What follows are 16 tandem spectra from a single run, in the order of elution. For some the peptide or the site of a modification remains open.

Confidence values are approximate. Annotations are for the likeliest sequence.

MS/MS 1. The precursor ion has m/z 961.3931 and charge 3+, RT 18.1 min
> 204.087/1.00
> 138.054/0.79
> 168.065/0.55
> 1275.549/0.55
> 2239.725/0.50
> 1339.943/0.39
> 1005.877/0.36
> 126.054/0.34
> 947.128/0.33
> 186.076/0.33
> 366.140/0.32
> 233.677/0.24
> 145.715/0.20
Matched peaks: no ion series assigned
Sequences that fit: no confident match

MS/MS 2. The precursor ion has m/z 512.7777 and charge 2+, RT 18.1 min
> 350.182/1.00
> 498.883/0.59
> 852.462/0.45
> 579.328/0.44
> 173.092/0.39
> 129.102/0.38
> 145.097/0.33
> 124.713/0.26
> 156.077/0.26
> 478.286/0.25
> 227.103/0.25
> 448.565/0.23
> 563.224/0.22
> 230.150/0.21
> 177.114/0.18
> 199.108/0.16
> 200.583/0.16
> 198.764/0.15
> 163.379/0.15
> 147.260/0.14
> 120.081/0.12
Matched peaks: y1 +H = 156.08 | y3 +PP = 350.18 | y4 +K = 478.29 | y5 +T = 579.33 | y8 +SSV = 852.46 | b2 +TA = 173.09 | a2 = 145.10 | int TK = 230.15
Sequences that fit:
1) TASSVTKPPH (95%)

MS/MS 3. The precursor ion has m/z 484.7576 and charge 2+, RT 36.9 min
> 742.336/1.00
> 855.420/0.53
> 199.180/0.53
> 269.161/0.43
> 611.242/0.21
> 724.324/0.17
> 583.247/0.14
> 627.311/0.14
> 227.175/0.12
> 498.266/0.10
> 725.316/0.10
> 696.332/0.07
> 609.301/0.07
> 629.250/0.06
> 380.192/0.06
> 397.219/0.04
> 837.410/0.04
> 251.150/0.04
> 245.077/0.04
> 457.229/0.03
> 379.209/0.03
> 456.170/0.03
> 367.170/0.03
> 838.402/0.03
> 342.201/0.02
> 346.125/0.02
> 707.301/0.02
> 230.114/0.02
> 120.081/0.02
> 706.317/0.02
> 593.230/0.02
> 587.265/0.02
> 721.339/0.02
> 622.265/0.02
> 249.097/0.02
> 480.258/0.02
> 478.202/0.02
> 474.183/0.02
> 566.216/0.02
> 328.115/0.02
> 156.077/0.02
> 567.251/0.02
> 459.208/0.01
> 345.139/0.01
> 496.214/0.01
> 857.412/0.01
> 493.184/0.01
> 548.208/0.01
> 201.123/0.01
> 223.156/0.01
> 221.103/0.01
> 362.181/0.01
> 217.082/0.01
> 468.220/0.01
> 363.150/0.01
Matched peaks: y2 +HL = 269.16 | y3 +Q = 397.22 | y4 +T = 498.27 | y5 +E = 627.31 | y6 +D = 742.34 | y7 +L = 855.42 | b2 +IL = 227.18 | b3 +D = 342.20 | b7 = 837.41 | y2-H2O = 251.15 | y3-H2O = 379.21 | y3-NH3 = 380.19 | y4-H2O = 480.26 | y5-H2O = 609.30 | y6-H2O = 724.32 | y6-NH3 = 725.32 | a2 = 199.18 | int DE-CO = 217.08 | int TQ = 230.11 | int DE = 245.08 | int DET-H2O = 328.12 | int DET = 346.13 | int TQH = 367.17 | int LDET = 459.21 | int DETQ = 474.18 | int ETQH = 496.21
Sequences that fit:
1) ILDETQHL (99%)

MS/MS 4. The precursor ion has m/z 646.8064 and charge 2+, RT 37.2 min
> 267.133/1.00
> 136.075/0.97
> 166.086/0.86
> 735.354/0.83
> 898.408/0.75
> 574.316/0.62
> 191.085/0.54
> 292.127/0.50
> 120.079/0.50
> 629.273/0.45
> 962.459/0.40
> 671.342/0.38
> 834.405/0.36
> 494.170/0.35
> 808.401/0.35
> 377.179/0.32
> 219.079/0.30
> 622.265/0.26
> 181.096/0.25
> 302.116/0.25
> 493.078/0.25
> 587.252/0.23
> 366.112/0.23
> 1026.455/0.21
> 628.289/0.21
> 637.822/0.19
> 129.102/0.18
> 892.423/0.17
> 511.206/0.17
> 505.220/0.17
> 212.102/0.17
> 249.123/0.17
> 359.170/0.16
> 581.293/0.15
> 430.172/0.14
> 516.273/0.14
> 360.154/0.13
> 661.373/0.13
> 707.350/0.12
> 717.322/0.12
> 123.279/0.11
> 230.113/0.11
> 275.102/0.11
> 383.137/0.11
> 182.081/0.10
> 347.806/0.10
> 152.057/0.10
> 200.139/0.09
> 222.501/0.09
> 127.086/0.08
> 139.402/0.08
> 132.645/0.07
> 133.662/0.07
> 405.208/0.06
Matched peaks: no ion series assigned
Sequences that fit: not identified

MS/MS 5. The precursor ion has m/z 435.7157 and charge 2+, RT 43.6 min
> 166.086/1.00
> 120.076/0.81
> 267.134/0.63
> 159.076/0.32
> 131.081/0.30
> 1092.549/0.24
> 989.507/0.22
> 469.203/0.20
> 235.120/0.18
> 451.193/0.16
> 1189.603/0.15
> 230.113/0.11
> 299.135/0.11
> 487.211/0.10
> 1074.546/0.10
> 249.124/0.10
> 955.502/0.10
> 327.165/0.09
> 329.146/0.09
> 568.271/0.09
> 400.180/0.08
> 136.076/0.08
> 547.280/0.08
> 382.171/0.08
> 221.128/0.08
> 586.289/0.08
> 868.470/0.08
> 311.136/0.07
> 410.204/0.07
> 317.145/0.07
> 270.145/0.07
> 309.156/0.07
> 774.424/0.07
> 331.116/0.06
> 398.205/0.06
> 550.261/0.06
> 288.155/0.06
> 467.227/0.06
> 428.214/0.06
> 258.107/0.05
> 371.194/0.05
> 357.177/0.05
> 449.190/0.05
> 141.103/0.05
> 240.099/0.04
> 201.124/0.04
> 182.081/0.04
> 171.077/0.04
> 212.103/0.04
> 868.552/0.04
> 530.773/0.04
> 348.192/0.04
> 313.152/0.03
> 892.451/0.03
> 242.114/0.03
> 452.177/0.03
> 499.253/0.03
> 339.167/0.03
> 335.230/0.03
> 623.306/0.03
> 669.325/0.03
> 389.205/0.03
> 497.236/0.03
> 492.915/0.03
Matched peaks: y1 +F = 166.09 | y2 +T = 267.13 | b2 +SA = 159.08 | b3 +A = 230.11 | b4 +S = 317.15 | y2-H2O = 249.12 | y3-H2O = 348.19 | y6-H2O = 623.31 | b3-H2O = 212.10 | b4-H2O = 299.14 | b5-H2O = 400.18 | b6-H2O = 487.21 | a2 = 131.08 | int VT = 201.12 | int TSV-H2O = 270.15 | int TSV = 288.16 | int TSVT = 389.21
Sequences that fit:
1) SAASTSVTF (95%)

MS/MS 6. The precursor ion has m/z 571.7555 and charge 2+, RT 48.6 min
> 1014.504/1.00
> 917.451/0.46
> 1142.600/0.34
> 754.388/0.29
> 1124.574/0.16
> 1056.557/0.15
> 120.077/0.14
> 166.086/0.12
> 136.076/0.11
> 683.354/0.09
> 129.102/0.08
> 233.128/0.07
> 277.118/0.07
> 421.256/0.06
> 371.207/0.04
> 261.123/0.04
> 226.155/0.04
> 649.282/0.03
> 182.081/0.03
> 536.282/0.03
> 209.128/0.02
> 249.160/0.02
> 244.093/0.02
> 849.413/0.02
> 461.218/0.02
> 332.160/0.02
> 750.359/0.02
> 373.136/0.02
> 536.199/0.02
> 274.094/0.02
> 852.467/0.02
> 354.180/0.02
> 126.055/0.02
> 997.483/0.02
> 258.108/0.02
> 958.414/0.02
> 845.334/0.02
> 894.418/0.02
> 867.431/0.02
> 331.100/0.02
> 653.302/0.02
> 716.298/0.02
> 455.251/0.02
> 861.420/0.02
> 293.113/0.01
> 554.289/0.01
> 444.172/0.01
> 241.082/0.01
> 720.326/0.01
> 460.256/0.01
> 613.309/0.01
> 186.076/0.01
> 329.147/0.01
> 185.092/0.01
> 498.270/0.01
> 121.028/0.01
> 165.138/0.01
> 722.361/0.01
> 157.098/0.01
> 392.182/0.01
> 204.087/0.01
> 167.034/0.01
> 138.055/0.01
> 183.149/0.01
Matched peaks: y1 +F = 166.09 | b3 +IYD = 392.18 | b5 +QE = 649.28 | b6 +A = 720.33 | y2-H2O = 277.12 | a2 = 249.16 | imm(Y) = 136.08
Sequences that fit:
1) IYDQEAQEF (70%)
2) something else (30%)
Probably co-isolated: KPYAFDRVF [z=2] - b2 = 226.16 | y3 = 421.26 | b4 = 460.26 | y4 = 536.28 | y5 = 683.35 | y6 = 754.39 | y7 = 917.45 | y8 = 1014.50

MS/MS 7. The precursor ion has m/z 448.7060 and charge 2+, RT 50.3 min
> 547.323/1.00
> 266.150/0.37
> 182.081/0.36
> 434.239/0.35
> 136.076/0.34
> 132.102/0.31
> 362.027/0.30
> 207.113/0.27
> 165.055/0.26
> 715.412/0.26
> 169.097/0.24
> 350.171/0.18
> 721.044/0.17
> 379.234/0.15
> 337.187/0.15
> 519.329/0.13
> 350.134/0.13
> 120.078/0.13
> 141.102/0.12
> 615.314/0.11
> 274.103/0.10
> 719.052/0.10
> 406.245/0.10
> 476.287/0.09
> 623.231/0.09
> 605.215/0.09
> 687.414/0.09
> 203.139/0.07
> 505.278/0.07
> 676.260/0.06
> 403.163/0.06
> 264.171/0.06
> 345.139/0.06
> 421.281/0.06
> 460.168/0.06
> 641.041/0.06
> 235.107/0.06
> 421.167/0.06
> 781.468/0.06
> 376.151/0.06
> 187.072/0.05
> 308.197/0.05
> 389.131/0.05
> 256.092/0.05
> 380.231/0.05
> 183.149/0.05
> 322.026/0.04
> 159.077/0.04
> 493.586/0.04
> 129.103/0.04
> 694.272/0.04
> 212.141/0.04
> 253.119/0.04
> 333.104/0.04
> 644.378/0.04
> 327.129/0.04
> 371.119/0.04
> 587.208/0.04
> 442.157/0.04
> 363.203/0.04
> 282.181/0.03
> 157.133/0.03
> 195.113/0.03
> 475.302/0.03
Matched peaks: y1 +I = 132.10 | y2 +A = 203.14 | b2 +SF = 235.11 | b3 +D = 350.13 | b4 +A = 421.17 | b6 +SD = 623.23 | b7 +A = 694.27 | b4-H2O = 403.16 | b6-H2O = 605.22 | b7-H2O = 676.26 | a2 = 207.11
Sequences that fit:
1) SFDASDAAI (95%)
Probably co-isolated: APLPPAPAY [z=2] - b2 = 169.10 | y1 = 182.08 | y2 = 253.12 | b3 = 282.18 | y3 = 350.17 | b4 = 379.23 | b5 = 476.29 | b6 = 547.32 | y6 = 615.31 | b7 = 644.38 | b8 = 715.41

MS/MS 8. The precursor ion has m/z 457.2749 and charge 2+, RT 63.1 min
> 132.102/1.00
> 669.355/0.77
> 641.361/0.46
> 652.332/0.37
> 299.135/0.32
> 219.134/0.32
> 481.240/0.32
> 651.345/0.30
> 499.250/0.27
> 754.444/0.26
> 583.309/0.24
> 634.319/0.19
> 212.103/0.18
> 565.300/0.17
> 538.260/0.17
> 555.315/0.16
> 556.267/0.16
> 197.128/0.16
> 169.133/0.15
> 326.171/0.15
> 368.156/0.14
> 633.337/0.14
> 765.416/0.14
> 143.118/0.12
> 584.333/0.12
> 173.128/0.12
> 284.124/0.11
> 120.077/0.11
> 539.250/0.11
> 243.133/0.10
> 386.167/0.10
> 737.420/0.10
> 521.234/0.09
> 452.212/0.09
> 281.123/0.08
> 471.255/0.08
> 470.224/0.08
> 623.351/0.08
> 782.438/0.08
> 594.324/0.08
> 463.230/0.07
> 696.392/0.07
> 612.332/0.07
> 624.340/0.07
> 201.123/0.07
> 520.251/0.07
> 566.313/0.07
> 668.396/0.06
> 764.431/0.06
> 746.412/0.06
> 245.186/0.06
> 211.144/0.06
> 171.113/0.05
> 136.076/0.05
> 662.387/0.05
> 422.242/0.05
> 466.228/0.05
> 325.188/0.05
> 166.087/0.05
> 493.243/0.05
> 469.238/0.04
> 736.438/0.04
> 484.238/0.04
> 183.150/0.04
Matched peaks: y1 +L = 132.10 | y2 +I = 245.19 | b2 +LP = 211.14 | b3 +N = 325.19 | b5 +SS = 499.25 | b6 +I = 612.33 | b7 +G = 669.36 | b8 +I = 782.44 | b5-H2O = 481.24 | b6-H2O = 594.32 | b7-H2O = 651.35 | b7-NH3 = 652.33 | b8-H2O = 764.43 | b8-NH3 = 765.42 | a2 = 183.15 | a5 = 471.26 | a7 = 641.36 | a8 = 754.44 | int PNS-H2O = 281.12 | int PNS = 299.14 | int PNSS = 386.17
Sequences that fit:
1) LPNSSIGIL (90%)
2) LGQAEGILI (5%)

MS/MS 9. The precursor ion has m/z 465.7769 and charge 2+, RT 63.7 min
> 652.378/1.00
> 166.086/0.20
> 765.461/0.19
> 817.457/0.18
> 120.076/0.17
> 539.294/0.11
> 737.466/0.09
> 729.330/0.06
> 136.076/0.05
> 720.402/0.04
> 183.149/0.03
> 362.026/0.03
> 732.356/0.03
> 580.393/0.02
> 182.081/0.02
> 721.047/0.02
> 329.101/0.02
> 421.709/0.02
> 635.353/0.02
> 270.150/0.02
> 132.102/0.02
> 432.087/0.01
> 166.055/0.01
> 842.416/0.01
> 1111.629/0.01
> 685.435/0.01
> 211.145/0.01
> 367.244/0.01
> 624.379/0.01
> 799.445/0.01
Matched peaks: y1 +F = 166.09 | y6 = 720.40 | y7 +P = 817.46 | b2 +LP = 211.15 | b6 = 652.38 | b7 +I = 765.46 | b6-NH3 = 635.35 | a2 = 183.15 | a6 = 624.38 | a7 = 737.47 | int PKQGQ = 539.29
Sequences that fit:
1) LPKQGQIF (80%)
2) LPGVRELF (10%)

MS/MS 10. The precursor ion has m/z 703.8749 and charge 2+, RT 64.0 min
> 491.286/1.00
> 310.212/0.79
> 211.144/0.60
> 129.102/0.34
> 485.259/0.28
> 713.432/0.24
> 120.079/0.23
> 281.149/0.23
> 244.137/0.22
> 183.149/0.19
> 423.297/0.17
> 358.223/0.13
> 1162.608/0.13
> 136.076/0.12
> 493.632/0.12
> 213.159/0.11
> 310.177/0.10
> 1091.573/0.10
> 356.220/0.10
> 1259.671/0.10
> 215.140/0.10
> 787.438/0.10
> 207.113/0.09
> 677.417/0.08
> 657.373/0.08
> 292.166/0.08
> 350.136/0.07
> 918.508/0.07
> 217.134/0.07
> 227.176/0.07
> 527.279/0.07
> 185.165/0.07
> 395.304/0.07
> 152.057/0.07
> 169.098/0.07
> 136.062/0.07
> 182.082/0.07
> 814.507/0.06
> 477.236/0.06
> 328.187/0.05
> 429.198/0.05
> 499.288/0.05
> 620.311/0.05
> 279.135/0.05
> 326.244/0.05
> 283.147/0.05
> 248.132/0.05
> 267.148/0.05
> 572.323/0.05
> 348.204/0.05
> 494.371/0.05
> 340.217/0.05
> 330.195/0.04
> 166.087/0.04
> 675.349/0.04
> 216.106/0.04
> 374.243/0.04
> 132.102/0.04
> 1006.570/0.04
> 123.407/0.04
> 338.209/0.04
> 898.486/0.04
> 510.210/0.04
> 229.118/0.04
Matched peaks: y1 +Y = 182.08 | y2 +K = 310.18 | y4 +FY = 620.31 | y9 = 1091.57 | y10 +A = 1162.61 | y11 +P = 1259.67 | b8 = 787.44 | y2-H2O = 292.17 | a2 = 217.13 | imm(F) = 120.08 | imm(Y) = 136.08
Sequences that fit:
1) FPAGSTLIFYKY (90%)

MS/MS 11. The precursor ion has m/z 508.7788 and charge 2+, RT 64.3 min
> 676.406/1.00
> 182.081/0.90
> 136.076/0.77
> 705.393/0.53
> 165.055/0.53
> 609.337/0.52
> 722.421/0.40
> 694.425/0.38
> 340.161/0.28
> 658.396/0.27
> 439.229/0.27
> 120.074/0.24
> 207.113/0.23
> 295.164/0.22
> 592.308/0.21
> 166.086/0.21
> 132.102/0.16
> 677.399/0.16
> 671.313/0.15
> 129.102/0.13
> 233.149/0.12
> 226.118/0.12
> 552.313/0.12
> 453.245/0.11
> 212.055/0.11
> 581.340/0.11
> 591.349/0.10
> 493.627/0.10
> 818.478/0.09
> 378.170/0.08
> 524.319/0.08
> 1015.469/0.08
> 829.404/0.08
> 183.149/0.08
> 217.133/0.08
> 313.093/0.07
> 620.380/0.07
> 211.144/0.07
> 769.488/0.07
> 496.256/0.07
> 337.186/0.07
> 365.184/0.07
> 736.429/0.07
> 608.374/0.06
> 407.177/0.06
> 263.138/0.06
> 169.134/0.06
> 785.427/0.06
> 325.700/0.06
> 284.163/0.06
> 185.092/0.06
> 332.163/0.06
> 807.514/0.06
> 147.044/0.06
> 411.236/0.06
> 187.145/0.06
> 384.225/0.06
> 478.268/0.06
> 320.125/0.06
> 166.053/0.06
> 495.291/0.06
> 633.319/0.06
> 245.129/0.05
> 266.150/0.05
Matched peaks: no ion series assigned
Sequences that fit: no peptide assigned

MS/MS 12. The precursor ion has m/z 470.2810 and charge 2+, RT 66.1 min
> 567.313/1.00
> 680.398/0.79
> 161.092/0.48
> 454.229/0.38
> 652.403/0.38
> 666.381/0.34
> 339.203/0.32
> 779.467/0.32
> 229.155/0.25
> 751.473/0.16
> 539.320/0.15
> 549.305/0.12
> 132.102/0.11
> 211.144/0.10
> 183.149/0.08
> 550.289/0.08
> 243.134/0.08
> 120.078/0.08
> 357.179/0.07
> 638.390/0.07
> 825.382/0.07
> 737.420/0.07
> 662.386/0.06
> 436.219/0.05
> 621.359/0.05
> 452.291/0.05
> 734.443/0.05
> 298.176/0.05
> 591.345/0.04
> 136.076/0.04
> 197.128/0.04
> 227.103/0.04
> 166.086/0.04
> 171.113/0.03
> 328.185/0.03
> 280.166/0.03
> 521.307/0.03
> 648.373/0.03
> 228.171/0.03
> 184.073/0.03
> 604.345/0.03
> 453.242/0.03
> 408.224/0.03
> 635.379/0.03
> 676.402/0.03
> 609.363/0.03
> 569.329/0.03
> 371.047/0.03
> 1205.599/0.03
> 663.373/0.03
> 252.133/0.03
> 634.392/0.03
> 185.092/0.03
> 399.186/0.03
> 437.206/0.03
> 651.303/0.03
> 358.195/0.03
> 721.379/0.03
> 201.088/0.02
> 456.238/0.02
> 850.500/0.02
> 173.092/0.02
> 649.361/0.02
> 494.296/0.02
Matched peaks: y2 +AA = 161.09 | b2 +IP = 211.14 | b4 +LQ = 452.29 | b5 +D = 567.31 | b6 +L = 680.40 | b7 +V = 779.47 | b8 +A = 850.50 | b5-H2O = 549.31 | b5-NH3 = 550.29 | b6-H2O = 662.39 | b6-NH3 = 663.37 | a2 = 183.15 | a5 = 539.32 | a6 = 652.40 | a7 = 751.47 | int VA = 171.11 | int DLV = 328.19 | int PLQ = 339.20 | int LQD = 357.18 | int PLQD = 454.23 | int PLQDLV = 666.38
Sequences that fit:
1) IPLQDLVAA (95%)

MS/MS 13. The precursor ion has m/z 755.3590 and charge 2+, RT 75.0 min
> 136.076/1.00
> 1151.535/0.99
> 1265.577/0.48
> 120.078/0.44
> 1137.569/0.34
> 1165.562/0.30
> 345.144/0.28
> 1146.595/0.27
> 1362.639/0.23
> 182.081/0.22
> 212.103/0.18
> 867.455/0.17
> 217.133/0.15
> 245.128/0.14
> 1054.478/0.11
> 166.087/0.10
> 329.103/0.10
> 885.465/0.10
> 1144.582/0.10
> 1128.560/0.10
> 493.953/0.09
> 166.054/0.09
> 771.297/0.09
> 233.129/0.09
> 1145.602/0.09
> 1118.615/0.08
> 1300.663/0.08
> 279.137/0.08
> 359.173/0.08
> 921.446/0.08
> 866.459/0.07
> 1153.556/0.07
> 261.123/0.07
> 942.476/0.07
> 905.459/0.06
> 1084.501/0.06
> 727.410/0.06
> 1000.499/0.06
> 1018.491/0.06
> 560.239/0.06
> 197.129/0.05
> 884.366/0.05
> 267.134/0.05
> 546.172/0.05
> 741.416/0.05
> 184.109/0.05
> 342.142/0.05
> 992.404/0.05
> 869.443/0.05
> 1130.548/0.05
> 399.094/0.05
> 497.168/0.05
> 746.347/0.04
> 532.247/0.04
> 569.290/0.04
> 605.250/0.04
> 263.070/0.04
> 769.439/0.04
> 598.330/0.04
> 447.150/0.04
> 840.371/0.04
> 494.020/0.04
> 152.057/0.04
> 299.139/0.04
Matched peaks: no ion series assigned
Sequences that fit: none found

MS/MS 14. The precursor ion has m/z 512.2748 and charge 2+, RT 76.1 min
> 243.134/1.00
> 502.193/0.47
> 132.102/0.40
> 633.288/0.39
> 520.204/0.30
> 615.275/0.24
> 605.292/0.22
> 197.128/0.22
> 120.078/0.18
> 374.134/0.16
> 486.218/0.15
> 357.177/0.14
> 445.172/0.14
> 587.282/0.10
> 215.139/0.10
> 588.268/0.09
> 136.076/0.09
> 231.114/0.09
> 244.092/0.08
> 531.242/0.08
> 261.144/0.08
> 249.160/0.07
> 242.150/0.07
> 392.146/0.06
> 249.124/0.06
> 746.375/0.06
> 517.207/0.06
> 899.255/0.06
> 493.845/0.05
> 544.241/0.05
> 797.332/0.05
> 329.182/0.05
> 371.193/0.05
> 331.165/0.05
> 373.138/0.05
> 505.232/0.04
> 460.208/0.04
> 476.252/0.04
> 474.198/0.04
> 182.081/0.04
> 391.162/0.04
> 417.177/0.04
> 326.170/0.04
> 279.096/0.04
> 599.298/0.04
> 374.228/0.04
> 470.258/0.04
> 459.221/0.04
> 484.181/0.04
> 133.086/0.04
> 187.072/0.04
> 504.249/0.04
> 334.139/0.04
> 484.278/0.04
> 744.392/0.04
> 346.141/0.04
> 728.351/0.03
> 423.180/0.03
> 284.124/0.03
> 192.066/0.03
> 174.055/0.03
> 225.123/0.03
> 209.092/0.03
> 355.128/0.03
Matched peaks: no ion series assigned
Sequences that fit: no peptide assigned

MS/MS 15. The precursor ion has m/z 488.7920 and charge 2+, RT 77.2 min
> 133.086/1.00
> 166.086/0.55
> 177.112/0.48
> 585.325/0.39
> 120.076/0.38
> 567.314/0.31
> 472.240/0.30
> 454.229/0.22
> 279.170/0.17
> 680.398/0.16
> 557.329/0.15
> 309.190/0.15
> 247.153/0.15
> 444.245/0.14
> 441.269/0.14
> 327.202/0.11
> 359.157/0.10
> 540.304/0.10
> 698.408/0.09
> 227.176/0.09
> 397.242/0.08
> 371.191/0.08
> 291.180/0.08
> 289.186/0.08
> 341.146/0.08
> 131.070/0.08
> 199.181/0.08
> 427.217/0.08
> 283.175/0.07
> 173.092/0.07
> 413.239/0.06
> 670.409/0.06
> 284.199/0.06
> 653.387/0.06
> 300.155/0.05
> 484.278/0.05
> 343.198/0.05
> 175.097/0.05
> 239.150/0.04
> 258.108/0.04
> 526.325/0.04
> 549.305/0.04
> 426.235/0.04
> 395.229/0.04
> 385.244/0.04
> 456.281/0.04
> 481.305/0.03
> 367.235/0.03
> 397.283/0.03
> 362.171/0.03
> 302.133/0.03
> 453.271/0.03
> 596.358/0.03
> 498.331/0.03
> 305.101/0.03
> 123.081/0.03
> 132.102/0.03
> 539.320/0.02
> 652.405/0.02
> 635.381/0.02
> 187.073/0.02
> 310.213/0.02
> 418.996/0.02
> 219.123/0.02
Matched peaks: y1 +F = 166.09 | y2 +L = 279.17 | b2 +TA = 173.09 | b3 +E = 302.13 | b4 +G = 359.16 | b5 +I = 472.24 | b6 +I = 585.33 | b7 +L = 698.41 | b4-H2O = 341.15 | b5-H2O = 454.23 | b6-H2O = 567.31 | b7-H2O = 680.40 | a5 = 444.25 | a6 = 557.33 | a7 = 670.41 | int AEG = 258.11 | int GII = 284.20 | int EGI = 300.16 | int AEGI = 371.19 | int GIIL = 397.28 | int EGII = 413.24
Sequences that fit:
1) TAEGIILLF (98%)

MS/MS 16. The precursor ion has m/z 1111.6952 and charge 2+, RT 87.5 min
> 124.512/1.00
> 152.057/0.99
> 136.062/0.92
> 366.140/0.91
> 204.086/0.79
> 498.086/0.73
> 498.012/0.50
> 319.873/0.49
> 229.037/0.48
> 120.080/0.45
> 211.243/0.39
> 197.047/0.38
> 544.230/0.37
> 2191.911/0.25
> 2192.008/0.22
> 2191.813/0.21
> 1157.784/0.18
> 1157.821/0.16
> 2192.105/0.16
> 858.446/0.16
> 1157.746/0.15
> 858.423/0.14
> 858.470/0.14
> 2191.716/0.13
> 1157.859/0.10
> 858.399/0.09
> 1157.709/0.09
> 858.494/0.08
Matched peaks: no ion series assigned
Sequences that fit: no confident match

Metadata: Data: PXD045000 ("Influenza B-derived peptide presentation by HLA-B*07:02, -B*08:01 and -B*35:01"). Origin (species): Homo sapiens. These are peptides measured without any protease digest. The peptides were measured on Q Exactive.